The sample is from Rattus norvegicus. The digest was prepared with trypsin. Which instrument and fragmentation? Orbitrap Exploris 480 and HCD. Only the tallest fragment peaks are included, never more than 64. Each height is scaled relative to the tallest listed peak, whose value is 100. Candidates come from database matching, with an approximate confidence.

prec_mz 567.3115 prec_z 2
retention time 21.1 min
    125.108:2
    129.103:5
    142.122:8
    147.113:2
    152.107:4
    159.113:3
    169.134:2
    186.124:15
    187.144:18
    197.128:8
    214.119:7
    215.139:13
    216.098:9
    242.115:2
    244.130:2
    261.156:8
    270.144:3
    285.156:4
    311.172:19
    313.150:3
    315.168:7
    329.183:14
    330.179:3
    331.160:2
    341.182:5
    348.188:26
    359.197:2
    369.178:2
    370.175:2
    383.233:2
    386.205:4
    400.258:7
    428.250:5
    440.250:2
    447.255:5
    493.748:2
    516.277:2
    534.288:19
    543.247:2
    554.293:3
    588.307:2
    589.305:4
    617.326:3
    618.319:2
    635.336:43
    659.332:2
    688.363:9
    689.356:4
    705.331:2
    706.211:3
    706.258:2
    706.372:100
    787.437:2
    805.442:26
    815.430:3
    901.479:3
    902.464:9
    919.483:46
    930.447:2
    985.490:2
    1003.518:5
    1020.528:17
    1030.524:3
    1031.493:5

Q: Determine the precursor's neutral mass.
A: It is 1132.608 Da, since (m/z − 1.00728) × 2 gives that value.

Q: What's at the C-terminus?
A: Lysine, symbol K.

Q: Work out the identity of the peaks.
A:
y1-H2O	129.103
y1	147.113
int. NV-CO	186.124
a2	187.144
b2-H2O	197.128
int. NV	214.119
b2	215.139
int. TN	216.098
y2-NH3	244.130
y2	261.156
int. NVA	285.156
b3-H2O	311.172
int. TNV	315.168
b3	329.183
y3-H2O	330.179
y3-NH3	331.160
y3	348.188
int. TNVA	386.205
a4	400.258
b4	428.250
y4	447.255
y5-H2O	516.277
y5	534.288
y6-H2O	617.326
y6	635.336
y7-H2O	688.363
y7	706.372
y8-H2O	787.437
y8	805.442
y9-H2O	901.479
y9-NH3	902.464
y9	919.483
y10	1020.528

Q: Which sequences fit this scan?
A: LTNVATSVSNK [confident]

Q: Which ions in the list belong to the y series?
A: y1, y2, y3, y4, y5, y6, y7, y8, y9 and y10.

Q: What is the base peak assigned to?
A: Assignment for m/z 706.372: y7, i.e. the last 7 residues (ATSVSNK), charge 1+.

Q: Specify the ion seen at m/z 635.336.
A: It is y6 at m/z 635.336: the last 6 residues (TSVSNK), charge 1+.